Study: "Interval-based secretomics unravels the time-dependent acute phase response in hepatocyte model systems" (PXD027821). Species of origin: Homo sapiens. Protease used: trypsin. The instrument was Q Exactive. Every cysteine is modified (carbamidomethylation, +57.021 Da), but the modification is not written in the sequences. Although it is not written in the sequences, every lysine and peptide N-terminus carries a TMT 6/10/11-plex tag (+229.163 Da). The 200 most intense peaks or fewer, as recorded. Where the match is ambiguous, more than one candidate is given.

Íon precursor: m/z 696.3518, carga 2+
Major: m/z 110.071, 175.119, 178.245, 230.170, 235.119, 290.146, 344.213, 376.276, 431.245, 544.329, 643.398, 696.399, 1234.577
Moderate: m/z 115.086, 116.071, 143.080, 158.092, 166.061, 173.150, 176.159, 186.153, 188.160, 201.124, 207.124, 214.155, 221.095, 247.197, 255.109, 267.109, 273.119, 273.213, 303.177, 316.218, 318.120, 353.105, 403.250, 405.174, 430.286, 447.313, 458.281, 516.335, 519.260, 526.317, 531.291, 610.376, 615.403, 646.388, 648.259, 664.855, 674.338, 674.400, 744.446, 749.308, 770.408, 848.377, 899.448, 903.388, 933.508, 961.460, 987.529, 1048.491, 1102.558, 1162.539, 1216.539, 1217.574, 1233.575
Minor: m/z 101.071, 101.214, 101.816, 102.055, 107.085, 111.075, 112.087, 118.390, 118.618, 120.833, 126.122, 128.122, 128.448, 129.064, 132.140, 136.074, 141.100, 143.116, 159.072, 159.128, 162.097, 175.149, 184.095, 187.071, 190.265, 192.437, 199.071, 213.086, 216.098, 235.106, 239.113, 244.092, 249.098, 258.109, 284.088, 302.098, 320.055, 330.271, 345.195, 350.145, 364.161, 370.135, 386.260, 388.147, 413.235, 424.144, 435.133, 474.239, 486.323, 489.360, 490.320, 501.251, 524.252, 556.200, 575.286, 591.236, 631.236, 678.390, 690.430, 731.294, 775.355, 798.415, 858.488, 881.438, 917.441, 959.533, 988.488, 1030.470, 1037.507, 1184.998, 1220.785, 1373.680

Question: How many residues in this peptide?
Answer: 11 amino acid residues.

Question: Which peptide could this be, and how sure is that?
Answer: NSLVTGGEDDR
Estimated confidence: confident, 99%

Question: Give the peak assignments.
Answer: E immonium = 102.055, R-NH3 immonium = 112.087, tag reporter = 126.122, tag reporter = 128.122, y1-NH3 = 158.092, y1 = 175.119, int. GE = 187.071, int. SL = 201.124, int. TGG = 216.098, whole tag = 230.170, int. GGE = 244.092, y2-NH3 = 273.119, int. GED-H2O = 284.088, y2 = 290.146, int. GED = 302.098, a1 = 316.218, b1 = 344.213, y3-NH3 = 388.147, a2 = 403.250, y3 = 405.174, b2-H2O = 413.235, b2 = 431.245, a3 = 516.335, b3-H2O = 526.317, b3 = 544.329, y5 = 591.236, a4 = 615.403, y6-NH3 = 631.236, b4 = 643.398, y6 = 648.259, y7-H2O = 731.294, b5 = 744.446, y7 = 749.308, y8 = 848.377, b7 = 858.488, a8 = 959.533, y9 = 961.460, b8 = 987.529, y10 = 1048.491, b9 = 1102.558, b10 = 1217.574

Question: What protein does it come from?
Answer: Cohesin subunit SA-1 (STAG1, Q8WVM7), residues 1050 to 1060.

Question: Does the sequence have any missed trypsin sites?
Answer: None were missed.